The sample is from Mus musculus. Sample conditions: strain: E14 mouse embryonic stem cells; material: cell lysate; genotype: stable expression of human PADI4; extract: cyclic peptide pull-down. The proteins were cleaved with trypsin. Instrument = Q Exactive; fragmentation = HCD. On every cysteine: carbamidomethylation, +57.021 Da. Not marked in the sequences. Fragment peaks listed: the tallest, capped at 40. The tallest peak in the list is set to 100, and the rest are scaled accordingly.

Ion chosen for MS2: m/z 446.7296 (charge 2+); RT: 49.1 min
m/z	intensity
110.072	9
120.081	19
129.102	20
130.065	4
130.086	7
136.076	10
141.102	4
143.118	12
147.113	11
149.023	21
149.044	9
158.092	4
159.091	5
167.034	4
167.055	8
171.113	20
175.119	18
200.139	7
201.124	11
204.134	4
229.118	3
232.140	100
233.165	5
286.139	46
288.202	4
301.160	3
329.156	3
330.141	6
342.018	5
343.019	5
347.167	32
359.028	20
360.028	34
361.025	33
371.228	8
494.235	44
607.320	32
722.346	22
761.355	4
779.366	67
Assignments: 175.119 y1 +R; 607.320 y5; 722.346 y6 +D; 779.366 y7 +G; 171.113 b2 +LG; 286.139 b3 +D; 158.092 y1-17; 761.355 y7-18; 143.118 a2
Peptide call: LGDM[Oxidation]IATR (50%) / LGNNFAEK (35%)